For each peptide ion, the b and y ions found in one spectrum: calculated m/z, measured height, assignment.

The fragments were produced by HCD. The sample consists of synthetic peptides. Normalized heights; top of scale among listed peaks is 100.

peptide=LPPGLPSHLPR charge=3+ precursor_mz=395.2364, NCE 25
{175.119, 2} y1+
{211.144, 13} b2+
{261.661, 3} y4++
{272.172, 8} y2+
{305.177, 1} y5++
{353.703, 19} y6++
{365.218, 3} b4+
{385.256, 7} y3+
{400.227, 1} b8++
{410.245, 6} y7++
{438.756, 6} y8++
{487.283, 100} y9++
{522.315, 3} y4+
{535.809, 16} y10++
{575.355, 1} b6+
{609.347, 3} y5+
{706.399, 44} y6+
{799.446, 1} b8+
{819.484, 2} y7+
{876.505, 5} y8+
{973.558, 1} y9+

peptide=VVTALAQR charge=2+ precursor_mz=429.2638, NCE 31
{175.119, 7} y1+
{199.144, 17} b2+
{244.153, 1} y4++
{300.192, 2} b3+
{303.178, 3} y2+
{330.195, 1} y6++
{371.229, 2} b4+
{374.215, 11} y3+
{487.299, 20} y4+
{555.350, 1} b6+
{558.336, 19} y5+
{659.383, 100} y6+
{758.452, 8} y7+

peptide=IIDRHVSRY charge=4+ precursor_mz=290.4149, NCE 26
{182.081, 1} y1+
{212.459, 1} b5+++
{262.645, 2} y4++
{273.152, 5} y6+++
{311.495, 8} y7+++
{318.185, 1} b5++
{331.174, 3} y5++
{338.182, 2} y2+
{349.189, 79} y8+++
{409.225, 15} y6++
{425.214, 30} y3+
{466.738, 100} y7++
{523.281, 3} y8++
{524.283, 17} y4+
{661.342, 3} y5+